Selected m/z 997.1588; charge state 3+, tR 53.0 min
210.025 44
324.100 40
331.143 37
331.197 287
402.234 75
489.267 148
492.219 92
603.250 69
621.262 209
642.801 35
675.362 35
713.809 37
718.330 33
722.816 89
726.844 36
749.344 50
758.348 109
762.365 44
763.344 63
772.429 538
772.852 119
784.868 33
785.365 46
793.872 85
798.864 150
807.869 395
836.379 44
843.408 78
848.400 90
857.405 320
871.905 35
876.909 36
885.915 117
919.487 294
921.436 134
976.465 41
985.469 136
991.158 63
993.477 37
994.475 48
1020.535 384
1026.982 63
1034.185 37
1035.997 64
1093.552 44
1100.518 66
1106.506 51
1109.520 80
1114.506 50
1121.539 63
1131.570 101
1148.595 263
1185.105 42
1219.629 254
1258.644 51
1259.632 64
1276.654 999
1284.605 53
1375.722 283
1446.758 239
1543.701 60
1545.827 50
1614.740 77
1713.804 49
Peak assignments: {"331.197": "y3", "402.234": "y4", "489.267": "y5", "675.362": "y7", "919.487": "y9", "1020.535": "y10", "1148.595": "y11", "1219.629": "y12", "1276.654": "y13", "1375.722": "y14", "1446.758": "y15", "1545.827": "y16", "1185.105": "y22^2", "492.219": "b5", "621.262": "b6", "993.477": "b9", "1121.539": "b10", "1284.605": "b11", "642.801": "b11^2", "722.816": "b12^2", "1543.701": "b13", "1614.740": "b14", "807.869": "b14^2", "1713.804": "b15", "857.405": "b15^2", "885.915": "b16^2", "921.436": "b17^2", "985.469": "b18^2", "1035.997": "b19^2", "1109.520": "b20^2", "1131.570": "y11-NH3", "1258.644": "y13-H2O", "1259.632": "y13-NH3", "603.250": "b6-H2O", "713.809": "b12-H2O^2", "763.344": "b13-H2O^2", "798.864": "b14-H2O^2", "848.400": "b15-H2O^2", "876.909": "b16-H2O^2", "1026.982": "b19-H2O^2", "1100.518": "b20-H2O^2", "991.158": "p-H2O^3", "324.100": "internal-YC(+57.02)", "331.143": "internal-C(+57.02)VA"}
Proposed peptide: EGPAHEPKFQYC(+57.02)VAVGAQTFPSVSAPSK
Assignment confidence: 0.99
Not ruled out: none
Molecular formula: C134H201N35O41S
Precursor error: +3.5 ppm
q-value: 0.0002
From protein: Double-stranded RNA-specific adenosine deaminase (ADAR, P55265)
Location: 638-665
Protein's organism: Homo sapiens

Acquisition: The sample analysed here came from Homo sapiens. Conditions of this sample: strain: HEK-293T; material: cells. The proteins were cleaved with trypsin. Run on Q Exactive, fragmented with HCD.